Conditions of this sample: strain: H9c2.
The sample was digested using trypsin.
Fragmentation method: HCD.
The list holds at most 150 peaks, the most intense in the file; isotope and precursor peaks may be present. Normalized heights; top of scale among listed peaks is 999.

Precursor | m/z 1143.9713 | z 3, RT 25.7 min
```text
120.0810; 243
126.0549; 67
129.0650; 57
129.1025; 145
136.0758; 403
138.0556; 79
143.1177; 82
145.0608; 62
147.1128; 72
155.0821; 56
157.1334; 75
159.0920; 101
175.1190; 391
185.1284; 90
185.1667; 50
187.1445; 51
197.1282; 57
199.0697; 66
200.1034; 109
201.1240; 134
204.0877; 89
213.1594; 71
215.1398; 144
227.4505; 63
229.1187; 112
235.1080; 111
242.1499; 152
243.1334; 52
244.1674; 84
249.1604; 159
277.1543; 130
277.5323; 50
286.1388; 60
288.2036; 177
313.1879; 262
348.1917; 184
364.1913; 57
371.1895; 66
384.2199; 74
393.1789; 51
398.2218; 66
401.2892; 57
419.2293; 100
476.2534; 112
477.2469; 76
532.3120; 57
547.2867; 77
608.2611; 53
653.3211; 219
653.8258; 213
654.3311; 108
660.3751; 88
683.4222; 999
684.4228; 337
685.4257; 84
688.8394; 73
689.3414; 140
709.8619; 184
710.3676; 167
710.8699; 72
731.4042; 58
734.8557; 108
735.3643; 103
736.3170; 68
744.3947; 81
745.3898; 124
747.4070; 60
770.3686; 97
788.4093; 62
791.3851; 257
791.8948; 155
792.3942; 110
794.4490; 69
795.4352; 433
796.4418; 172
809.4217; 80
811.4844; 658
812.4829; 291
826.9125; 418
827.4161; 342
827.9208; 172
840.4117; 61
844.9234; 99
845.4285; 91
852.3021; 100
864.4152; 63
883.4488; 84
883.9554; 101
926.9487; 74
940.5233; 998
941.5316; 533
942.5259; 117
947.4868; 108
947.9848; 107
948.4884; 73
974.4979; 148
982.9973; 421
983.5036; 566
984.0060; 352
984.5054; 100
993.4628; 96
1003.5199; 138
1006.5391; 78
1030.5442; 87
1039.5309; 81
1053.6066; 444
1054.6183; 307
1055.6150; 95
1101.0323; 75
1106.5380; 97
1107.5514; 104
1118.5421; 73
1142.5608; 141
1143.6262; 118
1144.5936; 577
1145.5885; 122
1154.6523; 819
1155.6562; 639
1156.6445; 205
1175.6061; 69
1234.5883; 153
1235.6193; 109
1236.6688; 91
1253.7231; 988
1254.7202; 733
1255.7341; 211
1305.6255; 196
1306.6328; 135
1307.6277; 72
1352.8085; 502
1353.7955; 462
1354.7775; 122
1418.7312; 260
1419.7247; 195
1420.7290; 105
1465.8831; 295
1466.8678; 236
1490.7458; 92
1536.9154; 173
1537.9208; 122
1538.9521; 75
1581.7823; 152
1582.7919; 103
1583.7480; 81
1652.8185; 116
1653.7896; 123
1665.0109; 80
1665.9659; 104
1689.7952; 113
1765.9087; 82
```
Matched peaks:
175.1190  y1
288.2036  y2
401.2892  y3
683.4222  y6
811.4844  y7
940.5233  y8
1053.6066  y9
1154.6523  y10
1253.7231  y11
1352.8085  y12
1465.8831  y13
1536.9154  y14
277.1543  b2
364.1913  b3
608.2611  b5
736.3170  b6
864.4152  b7
993.4628  b8
1106.5380  b9
1234.5883  b10
1305.6255  b11
653.3211  b11++
1418.7312  b12
709.8619  b12++
1581.7823  b13
791.3851  b13++
1652.8185  b14
826.9125  b14++
1765.9087  b15
883.4488  b15++
947.4868  b16++
982.9973  b17++
794.4490  y7-NH3
974.4979  b17-NH3++
1030.5442  b18-H2O++
1236.6688  b22-H2O++
249.1604  a2
157.1334  int. AL-CO
185.1284  int. AL
185.1667  int. LV-CO
187.1445  int. TL-CO
197.1282  int. TL-H2O
200.1034  int. QA
201.1240  int. LS
213.1594  int. LV
215.1398  int. TL
235.1080  int. YA
242.1499  int. LQ
243.1334  int. EL
313.1879  int. LQA
348.1917  int. ALY
419.2293  int. ALYA
476.2534  int. QALY
136.0758  imm. Y
653.8258  b11++ isotope
654.3311  b11++ 2nd isotope
684.4228  y6 isotope
685.4257  y6 2nd isotope
710.3676  b12++ isotope
710.8699  b12++ 2nd isotope
812.4829  y7 isotope
827.4161  b14++ isotope
827.9208  b14++ 2nd isotope
883.9554  b15++ isotope
941.5316  y8 isotope
947.9848  b16++ isotope
948.4884  b16++ 2nd isotope
983.5036  b17++ isotope
984.0060  b17++ 2nd isotope
984.5054  b17++ 3rd isotope
1054.6183  y9 isotope
1055.6150  y9 2nd isotope
1155.6562  y10 isotope
1254.7202  y11 isotope
1255.7341  y11 2nd isotope
1306.6328  b11 isotope
1307.6277  b11 2nd isotope
1419.7247  b12 isotope
1420.7290  b12 2nd isotope
1537.9208  y14 isotope
1582.7919  b13 isotope
Sequence: YLSDEQKELQALYALQALVVTLEQPANLLR
Confidence: 90%
Formula: C155H253N39O48
Monoisotopic mass: 3428.8555 Da
Precursor mass error: +10.6 ppm
Backbone bonds with an ion: 25 of 29
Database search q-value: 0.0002
Order not fixed by the main ion series: Y1-L2, D4-E5, P25-N27